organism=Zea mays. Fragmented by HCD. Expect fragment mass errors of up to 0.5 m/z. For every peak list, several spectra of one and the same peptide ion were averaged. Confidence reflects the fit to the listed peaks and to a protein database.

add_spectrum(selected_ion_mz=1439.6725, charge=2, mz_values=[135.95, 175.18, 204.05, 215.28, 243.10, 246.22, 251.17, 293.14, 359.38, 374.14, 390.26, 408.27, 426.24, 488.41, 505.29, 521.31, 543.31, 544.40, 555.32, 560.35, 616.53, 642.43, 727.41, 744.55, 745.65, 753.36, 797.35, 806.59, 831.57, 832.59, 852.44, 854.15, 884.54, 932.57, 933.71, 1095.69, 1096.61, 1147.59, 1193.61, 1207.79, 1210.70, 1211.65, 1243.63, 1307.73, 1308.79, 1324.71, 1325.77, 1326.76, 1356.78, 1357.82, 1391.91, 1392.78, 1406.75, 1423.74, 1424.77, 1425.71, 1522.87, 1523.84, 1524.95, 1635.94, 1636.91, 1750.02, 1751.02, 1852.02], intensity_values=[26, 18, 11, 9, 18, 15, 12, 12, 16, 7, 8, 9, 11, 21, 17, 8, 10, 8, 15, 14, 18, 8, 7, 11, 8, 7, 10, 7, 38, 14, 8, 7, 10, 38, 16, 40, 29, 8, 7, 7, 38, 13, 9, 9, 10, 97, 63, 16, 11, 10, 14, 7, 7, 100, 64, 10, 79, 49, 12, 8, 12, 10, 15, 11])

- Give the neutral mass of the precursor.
  That works out to 2877.330 Da: (m/z − 1.00728) × 2.

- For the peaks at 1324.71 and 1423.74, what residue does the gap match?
  They sit 99.03 apart, and that matches valine (V) (residue mass 99.07).

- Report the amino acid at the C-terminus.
  Arginine (R)

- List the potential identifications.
  LEFDYESGSTNIVVNDYTSQQEIAR
Confidence: confident

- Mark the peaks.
  175.18 -> y1, 215.28 -> a2, 243.10 -> b2, 246.22 -> y2, 359.38 -> y3, 390.26 -> b3, 488.41 -> y4, 505.29 -> b4, 616.53 -> y5, 727.41 -> y6-NH3, 744.55 -> y6, 797.35 -> b6, 831.57 -> y7, 832.59 -> y7 13C, 884.54 -> b7, 932.57 -> y8, 933.71 -> y8 13C, 1095.69 -> y9, 1096.61 -> y9 13C, 1193.61 -> y10-NH3, 1210.70 -> y10, 1211.65 -> y10 13C, 1243.63 -> b11, 1307.73 -> y11-NH3, 1324.71 -> y11, 1325.77 -> y11 13C, 1356.78 -> b12, 1357.82 -> b12 13C, 1406.75 -> y12-NH3, 1423.74 -> y12, 1424.77 -> y12 13C, 1522.87 -> y13, 1523.84 -> y13 13C, 1635.94 -> y14, 1750.02 -> y15

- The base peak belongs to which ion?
  It is y12 at m/z 1423.74: the last 12 residues (VNDYTSQQEIAR), charge 1+.

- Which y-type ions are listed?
  y1, y2, y3, y4, y5, y6, y7, y8, y9, y10, y11, y12, y13, y14 and y15.

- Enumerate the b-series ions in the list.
  b2, b3, b4, b6, b7, b11 and b12.